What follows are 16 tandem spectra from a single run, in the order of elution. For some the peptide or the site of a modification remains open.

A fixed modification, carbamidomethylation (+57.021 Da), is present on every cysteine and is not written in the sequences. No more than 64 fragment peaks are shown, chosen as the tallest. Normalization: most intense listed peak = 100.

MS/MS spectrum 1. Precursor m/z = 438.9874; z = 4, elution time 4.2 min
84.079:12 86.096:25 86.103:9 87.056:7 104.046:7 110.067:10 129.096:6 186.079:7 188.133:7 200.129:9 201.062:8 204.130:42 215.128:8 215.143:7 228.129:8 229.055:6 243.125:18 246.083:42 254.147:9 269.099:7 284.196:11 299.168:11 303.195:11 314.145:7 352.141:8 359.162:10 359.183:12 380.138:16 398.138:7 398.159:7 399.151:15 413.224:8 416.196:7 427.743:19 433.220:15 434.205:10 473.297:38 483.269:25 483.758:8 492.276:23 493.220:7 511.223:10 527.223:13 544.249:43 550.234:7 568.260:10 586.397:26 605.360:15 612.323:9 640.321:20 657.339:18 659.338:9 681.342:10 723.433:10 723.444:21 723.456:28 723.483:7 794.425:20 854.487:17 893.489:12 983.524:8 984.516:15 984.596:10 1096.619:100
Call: MNIGQILEMHLGLVGK
Posterior probability: 0.99
Backbone bonds with an ion: 8 of 15 | From protein: Bifunctional DNA-directed RNA polymerase subunit beta-beta' (rpoBC, O25806) | Location: 1135-1150 | Precursor neutral mass: 1751.920 Da
Ion assignments:
  86.10 Imm-L/I
  87.06 Imm-N
  204.13 y2
  284.20 internal-LGL
  416.20 b4
  427.74 y8^2+
  483.27 y9-H2O^2+
  483.76 y9-NH3^2+
  492.28 y9^2+
  527.22 b5-NH3
  544.25 b5
  586.40 y6
  605.36 y11^2+
  640.32 b6-NH3
  657.34 b6
  723.46 y7
  854.49 y8
  983.52 y9
  1096.62 y10

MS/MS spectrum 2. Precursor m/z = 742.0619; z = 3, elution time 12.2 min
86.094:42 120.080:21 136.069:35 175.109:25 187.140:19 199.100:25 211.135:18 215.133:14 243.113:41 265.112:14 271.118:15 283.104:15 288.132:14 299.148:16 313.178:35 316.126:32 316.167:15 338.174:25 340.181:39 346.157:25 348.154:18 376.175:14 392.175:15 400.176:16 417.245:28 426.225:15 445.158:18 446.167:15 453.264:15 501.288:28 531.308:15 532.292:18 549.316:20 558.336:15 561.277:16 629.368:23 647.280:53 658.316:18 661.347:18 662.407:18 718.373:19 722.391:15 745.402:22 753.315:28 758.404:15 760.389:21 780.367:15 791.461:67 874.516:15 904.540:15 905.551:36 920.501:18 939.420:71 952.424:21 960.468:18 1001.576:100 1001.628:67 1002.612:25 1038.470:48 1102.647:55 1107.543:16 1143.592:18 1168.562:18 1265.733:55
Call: SDPTFVLAQYTPIEITLTSK
Posterior probability: 0.90
Backbone bonds with an ion: 7 of 19 | Precursor neutral mass: 2223.164 Da
Ion assignments:
  86.09 Imm-L/I
  120.08 Imm-F
  501.29 y9^2+
  531.31 y5-H2O
  532.29 y5-NH3
  549.32 y5
  629.37 internal-PTFVLA
  662.41 y6
  760.39 b7
  791.46 y7
  904.54 y8
  1001.58 y9
  1102.65 y10

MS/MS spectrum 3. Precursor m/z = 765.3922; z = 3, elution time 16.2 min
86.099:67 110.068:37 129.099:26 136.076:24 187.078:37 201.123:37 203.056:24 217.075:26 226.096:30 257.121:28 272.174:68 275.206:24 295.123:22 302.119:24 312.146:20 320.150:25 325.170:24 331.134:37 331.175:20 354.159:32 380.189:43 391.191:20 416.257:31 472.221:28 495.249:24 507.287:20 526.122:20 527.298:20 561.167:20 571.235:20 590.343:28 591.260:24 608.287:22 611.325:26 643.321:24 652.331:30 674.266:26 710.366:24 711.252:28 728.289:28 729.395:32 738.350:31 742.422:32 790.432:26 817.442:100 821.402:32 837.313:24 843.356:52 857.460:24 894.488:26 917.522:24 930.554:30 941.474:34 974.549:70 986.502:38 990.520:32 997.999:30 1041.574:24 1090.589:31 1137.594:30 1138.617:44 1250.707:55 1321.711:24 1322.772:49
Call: LWDSDNEIALYGVLDSLDKK
Posterior probability: 0.90
Backbone bonds with an ion: 8 of 19 | Precursor neutral mass: 2293.155 Da
Ion assignments:
  86.10 Imm-L/I
  136.08 Imm-Y
  272.17 a2
  275.21 y2
  590.34 y5
  917.52 y8
  974.55 y9
  998.00 y18^2+
  1137.59 y10
  1250.71 y11
  1321.71 y12

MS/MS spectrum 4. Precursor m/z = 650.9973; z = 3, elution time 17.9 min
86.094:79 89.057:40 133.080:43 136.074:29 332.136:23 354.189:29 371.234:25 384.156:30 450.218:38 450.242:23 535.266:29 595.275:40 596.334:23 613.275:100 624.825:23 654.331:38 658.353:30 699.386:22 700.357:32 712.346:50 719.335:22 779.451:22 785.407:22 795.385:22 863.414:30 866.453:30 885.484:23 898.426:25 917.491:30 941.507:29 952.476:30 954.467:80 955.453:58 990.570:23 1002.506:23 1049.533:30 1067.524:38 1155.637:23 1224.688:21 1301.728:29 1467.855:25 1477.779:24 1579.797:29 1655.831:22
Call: GWTVNLGGVLGGQVYDSTK
Posterior probability: 0.90
Backbone bonds with an ion: 6 of 18 | From protein: Hof family outer membrane protein (hofC, A0A238GUM6) | Location: 79-97 | Precursor neutral mass: 1949.970 Da
Ion assignments:
  86.09 Imm-L/I
  136.07 Imm-Y
  450.22 y4
  595.28 y5-H2O
  613.28 y5
  654.33 b6-NH3
  712.35 y6
  785.41 b8
  866.45 b9-H2O
  954.47 y9
  1049.53 y10-H2O
  1067.52 y10

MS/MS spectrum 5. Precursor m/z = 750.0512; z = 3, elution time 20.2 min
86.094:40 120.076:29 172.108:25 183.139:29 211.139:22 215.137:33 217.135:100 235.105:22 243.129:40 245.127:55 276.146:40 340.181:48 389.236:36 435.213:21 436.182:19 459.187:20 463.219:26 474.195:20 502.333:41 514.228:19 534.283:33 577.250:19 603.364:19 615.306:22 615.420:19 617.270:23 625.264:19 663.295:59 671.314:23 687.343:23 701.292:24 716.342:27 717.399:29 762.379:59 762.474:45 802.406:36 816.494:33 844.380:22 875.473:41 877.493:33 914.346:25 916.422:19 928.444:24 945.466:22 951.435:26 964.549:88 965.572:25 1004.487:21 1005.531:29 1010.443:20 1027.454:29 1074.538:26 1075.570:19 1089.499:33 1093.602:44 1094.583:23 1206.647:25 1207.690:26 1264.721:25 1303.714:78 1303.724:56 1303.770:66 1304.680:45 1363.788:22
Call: MLEIDNQTPLESDFLLLEK
Posterior probability: 0.99
Backbone bonds with an ion: 10 of 18 | From protein: Endoribonuclease YbeY (ybeY, O25775) | Location: 1-19 | Precursor neutral mass: 2247.132 Da
Ion assignments:
  86.09 Imm-L/I
  217.14 a2
  245.13 b2
  389.24 y3
  463.22 internal-SDFL
  502.33 y4
  716.34 b6
  762.47 y6
  844.38 b7
  877.49 y7
  964.55 y8
  1075.57 y9-H2O
  1206.65 y10
  1303.71 y11

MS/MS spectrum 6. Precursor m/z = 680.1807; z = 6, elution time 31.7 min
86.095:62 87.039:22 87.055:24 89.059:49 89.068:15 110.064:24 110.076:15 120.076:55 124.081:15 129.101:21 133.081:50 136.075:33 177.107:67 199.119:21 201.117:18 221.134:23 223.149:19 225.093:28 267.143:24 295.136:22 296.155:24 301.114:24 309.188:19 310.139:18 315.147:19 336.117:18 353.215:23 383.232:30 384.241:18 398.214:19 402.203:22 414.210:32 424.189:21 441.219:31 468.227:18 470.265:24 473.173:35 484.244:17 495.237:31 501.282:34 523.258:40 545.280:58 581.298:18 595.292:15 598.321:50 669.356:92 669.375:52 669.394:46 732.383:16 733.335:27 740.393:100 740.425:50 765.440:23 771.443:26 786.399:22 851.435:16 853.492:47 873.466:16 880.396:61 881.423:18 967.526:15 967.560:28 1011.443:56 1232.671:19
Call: FFLHYGDMTDSSNLIHLIATTKPTEIYNLAAQSHVK
Posterior probability: 0.90
Backbone bonds with an ion: 10 of 35 | Precursor neutral mass: 4075.041 Da
Ion assignments:
  86.10 Imm-L/I
  87.06 Imm-N
  129.10 y1-H2O
  136.08 Imm-Y
  267.14 a2
  336.12 internal-YGD
  383.23 y3
  398.21 internal-FLH
  414.21 internal-LHY
  424.19 internal-AQSH
  470.27 y4
  473.17 internal-HYGD
  545.28 b4
  581.30 y5-NH3
  598.32 y5
  669.38 y6
  740.39 y7
  853.49 y8
  880.40 b7
  967.53 y9
  1011.44 b8

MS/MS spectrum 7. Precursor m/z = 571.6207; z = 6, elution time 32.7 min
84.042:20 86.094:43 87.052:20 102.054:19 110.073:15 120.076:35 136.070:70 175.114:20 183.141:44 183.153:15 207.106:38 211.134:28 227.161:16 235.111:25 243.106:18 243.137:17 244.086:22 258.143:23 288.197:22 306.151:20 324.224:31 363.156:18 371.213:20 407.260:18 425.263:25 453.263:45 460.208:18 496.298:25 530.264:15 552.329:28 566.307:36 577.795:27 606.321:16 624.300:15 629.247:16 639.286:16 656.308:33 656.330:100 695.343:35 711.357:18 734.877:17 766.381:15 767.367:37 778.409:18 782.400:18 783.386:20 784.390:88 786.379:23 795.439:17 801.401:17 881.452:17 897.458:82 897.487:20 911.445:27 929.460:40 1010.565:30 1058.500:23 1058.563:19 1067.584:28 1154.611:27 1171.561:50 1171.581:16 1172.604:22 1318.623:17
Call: APHFLESFQNYAPLLEVNEASGLLQCAHLR
Posterior probability: 0.90
Backbone bonds with an ion: 14 of 29 | Precursor neutral mass: 3423.681 Da
Ion assignments:
  86.09 Imm-L/I
  102.05 Imm-E
  110.07 Imm-H
  258.14 internal-SGL
  306.15 b3
  425.26 y3
  496.30 y4
  566.31 b5
  656.33 y5
  695.34 b6
  734.88 y13^2+
  767.37 y6-NH3
  784.39 y6
  897.46 y7
  911.45 b8-H2O
  929.46 b8
  1010.57 y8
  1067.58 y9
  1154.61 y10
  1171.56 b10

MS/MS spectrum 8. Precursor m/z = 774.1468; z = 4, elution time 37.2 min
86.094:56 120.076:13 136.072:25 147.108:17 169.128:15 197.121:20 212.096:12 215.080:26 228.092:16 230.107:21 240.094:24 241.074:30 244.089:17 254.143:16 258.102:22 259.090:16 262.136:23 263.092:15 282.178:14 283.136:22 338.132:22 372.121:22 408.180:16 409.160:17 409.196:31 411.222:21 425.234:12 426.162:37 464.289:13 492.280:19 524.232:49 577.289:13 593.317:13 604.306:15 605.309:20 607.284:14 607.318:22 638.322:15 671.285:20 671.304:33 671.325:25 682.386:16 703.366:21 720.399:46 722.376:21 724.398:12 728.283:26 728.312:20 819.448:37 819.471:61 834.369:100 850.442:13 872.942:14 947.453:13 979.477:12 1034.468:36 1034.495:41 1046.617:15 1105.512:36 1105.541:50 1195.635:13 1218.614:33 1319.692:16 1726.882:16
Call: QEPAPVVEEKPAIESGTIIASIYFDFDK
Posterior probability: 0.90
Backbone bonds with an ion: 11 of 27 | Precursor neutral mass: 3092.558 Da
Ion assignments:
  86.09 Imm-L/I
  240.09 b2-H2O
  262.14 y2
  338.13 b3-NH3
  408.18 b4-H2O
  411.22 internal-PAIE
  464.29 internal-PAPVV
  524.23 y4
  604.31 b6-H2O
  638.32 b12^2+
  671.30 y5
  703.37 b7-H2O
  834.37 y6
  850.44 b8
  872.94 b17-H2O^2+
  947.45 y7
  979.48 b9
  1034.50 y8
  1105.51 y9
  1218.61 y10

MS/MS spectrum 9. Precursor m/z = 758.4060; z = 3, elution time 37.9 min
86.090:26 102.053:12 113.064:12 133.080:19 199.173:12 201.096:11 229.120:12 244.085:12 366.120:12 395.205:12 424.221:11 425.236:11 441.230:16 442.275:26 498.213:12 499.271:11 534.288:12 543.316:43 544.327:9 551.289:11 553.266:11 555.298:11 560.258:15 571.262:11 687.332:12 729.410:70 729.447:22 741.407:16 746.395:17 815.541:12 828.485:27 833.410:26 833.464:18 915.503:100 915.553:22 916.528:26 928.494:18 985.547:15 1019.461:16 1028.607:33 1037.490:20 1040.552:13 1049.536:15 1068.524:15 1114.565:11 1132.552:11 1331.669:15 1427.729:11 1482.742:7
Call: LPSKEELMGM[Oxidation]LLSVWTAPVR
Posterior probability: 0.80
Could also be: LPSKEELM[Oxidation]GMLLSVWTAPVR, 0.10
The site of the modification is ambiguous.
From protein: Large ribosomal subunit protein uL10 (rplJ, A0A2T6TRX1) | Location: 129-148 | Precursor neutral mass: 2272.196 Da
Ion assignments, taking the likeliest candidate:
  442.28 y4
  543.32 y5
  729.41 y6
  828.49 y7
  915.50 y8
  928.49 b8
  1028.61 y9
  1132.55 b10
  1427.73 b13-H2O

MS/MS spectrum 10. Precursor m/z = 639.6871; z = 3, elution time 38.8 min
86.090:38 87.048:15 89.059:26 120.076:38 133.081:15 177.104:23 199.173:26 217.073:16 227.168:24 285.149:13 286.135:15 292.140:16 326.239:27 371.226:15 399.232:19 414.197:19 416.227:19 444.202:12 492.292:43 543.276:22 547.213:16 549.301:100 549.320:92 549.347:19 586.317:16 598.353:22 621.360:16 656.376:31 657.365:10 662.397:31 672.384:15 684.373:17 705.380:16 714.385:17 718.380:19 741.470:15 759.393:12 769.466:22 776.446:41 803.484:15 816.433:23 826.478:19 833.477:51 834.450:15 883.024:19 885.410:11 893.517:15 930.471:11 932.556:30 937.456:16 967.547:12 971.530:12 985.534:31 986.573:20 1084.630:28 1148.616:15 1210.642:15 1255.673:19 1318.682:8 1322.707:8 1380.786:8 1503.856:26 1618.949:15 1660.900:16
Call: LLVLCGITDVGNIGGIFR
Posterior probability: 0.99
Backbone bonds with an ion: 9 of 17 | Precursor neutral mass: 1916.039 Da
Ion assignments:
  326.24 b3
  492.29 y4
  549.32 y5
  656.38 b6
  662.40 y6
  741.47 a7
  769.47 b7
  776.45 y7
  816.43 y8-NH3
  833.48 y8
  967.55 b9-H2O
  985.53 b9
  1148.62 y11
  1255.67 b12

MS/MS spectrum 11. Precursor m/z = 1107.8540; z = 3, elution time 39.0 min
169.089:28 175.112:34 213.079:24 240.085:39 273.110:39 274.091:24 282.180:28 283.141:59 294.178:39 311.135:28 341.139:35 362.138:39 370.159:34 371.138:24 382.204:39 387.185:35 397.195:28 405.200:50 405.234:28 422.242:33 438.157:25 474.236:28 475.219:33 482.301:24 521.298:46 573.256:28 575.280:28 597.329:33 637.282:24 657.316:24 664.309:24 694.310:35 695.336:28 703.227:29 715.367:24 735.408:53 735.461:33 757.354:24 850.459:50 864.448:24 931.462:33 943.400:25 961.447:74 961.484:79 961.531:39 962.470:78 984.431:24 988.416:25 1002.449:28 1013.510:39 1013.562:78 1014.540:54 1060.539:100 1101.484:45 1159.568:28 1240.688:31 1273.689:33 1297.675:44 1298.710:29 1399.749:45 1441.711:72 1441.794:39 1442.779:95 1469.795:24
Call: GADGSSMDPALVTDGESYVATGNIYDTLVQFK
Posterior probability: 0.60
Precursor neutral mass: 3320.540 Da
Ion assignments:
  294.18 y2
  422.24 y3
  521.30 y4
  703.23 b8-H2O
  850.46 y7
  1013.51 y8
  1101.48 b12
  1297.68 y11

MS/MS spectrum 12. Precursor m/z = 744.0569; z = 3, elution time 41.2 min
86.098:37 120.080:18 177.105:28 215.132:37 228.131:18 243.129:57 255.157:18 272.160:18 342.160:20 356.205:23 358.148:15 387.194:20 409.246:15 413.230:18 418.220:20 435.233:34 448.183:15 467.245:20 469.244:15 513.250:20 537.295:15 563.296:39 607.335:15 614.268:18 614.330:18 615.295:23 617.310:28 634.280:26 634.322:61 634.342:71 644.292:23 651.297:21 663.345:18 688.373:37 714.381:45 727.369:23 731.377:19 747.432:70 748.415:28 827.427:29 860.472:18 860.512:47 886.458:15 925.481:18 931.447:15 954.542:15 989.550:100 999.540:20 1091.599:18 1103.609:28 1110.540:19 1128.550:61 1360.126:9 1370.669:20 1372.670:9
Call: ELLEEIGTNEIEILAQYPR
Posterior probability: 0.90
Backbone bonds with an ion: 6 of 18 | From protein: RNA pyrophosphohydrolase (rppH, O25826) | Location: 57-75 | Precursor neutral mass: 2229.149 Da
Ion assignments:
  86.10 Imm-L/I
  272.16 internal-IGT
  435.23 y3
  467.25 b4-H2O
  563.30 y4
  607.34 y10-H2O^2+
  617.31 y5-NH3
  634.32 y5
  860.51 y7
  989.55 y8
  1110.54 b10-H2O
  1128.55 b10
  1370.67 b12

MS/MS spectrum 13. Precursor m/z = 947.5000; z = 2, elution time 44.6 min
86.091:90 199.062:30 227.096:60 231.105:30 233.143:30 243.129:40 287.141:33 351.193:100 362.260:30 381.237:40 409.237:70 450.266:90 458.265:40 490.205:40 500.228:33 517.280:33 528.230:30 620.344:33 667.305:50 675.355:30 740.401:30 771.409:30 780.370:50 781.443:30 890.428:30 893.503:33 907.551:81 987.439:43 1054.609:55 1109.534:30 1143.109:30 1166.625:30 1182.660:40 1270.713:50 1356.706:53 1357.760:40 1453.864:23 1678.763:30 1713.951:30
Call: [Gln->pyro-Glu]-QALLESSQFSSLGLVGFK
Posterior probability: 0.90
Backbone bonds with an ion: 5 of 17 | From protein: Ribonuclease J (rnj, P56185) | Location: 612-629 | Precursor neutral mass: 1892.985 Da
Ion assignments:
  409.24 b4
  450.27 y4
  1054.61 y10
  1182.66 y11
  1356.71 y13

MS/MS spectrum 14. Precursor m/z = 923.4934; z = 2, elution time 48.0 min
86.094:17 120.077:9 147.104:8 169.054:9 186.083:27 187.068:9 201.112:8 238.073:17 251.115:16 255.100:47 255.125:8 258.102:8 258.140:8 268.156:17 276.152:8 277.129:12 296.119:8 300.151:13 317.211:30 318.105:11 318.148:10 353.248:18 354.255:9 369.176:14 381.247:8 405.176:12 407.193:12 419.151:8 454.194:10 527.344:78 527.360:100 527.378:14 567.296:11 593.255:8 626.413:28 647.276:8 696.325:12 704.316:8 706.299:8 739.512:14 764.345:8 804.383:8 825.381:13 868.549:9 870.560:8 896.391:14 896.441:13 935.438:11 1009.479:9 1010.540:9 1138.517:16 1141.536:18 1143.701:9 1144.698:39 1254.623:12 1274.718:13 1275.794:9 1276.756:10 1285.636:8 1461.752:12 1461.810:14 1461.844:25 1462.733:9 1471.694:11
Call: NASIGEMFQELVPIGIK
Posterior probability: 0.90
Backbone bonds with an ion: 5 of 16 | From protein: Phosphoenolpyruvate synthase (ppsA, P56070) | Location: 22-38 | Precursor neutral mass: 1844.972 Da
Ion assignments:
  86.09 Imm-L/I
  369.18 b4-NH3
  527.36 y5
  626.41 y6
  739.51 y7
  868.55 y8
  1274.72 y11

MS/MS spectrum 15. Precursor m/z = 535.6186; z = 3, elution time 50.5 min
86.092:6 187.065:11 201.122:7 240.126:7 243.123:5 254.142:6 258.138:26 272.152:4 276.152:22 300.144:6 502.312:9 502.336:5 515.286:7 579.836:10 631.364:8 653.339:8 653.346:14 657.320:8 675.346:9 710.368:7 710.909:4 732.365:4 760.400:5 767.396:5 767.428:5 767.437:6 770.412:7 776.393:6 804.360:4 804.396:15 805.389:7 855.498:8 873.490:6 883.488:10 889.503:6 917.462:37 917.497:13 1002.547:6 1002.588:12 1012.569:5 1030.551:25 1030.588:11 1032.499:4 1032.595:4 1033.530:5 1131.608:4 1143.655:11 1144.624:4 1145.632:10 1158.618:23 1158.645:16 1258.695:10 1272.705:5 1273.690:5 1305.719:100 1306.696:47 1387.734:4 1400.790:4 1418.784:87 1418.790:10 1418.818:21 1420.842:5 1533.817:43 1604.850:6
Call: ADIFERLEELIEK
Posterior probability: 0.99
Backbone bonds with an ion: 8 of 12 | Precursor neutral mass: 1603.834 Da
Ion assignments:
  276.15 y2
  631.36 y5
  653.35 y10^2+
  732.37 b6
  760.40 y6
  767.40 y12^2+
  855.50 y7-H2O
  873.49 y7
  1012.57 y8-NH3
  1158.65 y9
  1305.72 y10
  1400.79 y11-H2O
  1418.79 y11
  1533.82 y12
  1604.85 prec

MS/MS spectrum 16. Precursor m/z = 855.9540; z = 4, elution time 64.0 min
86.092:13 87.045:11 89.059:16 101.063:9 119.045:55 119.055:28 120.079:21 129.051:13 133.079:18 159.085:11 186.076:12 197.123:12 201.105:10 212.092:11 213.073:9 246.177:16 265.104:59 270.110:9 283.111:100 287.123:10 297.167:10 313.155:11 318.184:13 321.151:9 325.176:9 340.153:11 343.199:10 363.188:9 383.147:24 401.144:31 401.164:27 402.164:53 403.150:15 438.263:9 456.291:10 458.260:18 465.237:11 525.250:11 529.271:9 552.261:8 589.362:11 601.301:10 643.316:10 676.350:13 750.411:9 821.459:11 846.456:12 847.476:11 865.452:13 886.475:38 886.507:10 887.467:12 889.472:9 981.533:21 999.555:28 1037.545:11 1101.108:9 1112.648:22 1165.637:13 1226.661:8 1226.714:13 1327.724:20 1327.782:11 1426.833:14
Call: TTIGLFFGAQIAGQTWSTNVTNLLSGQRPDVK
Posterior probability: 0.90
Backbone bonds with an ion: 8 of 31 | Precursor neutral mass: 3419.787 Da
Ion assignments:
  120.08 Imm-F
  246.18 y2
  343.20 y3-H2O
  458.26 y4
  821.46 y15^2+
  886.48 y8
  981.53 y9-H2O
  999.56 y9
  1112.65 y10
  1226.66 y11
  1327.72 y12

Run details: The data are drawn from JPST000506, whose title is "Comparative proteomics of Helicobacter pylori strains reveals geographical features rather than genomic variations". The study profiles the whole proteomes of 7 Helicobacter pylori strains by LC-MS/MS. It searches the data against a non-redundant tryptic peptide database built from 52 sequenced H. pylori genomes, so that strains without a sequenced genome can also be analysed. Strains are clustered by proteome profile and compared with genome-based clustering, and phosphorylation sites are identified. The sample: organism: Helicobacter pylori. Proteolysis was carried out with trypsin.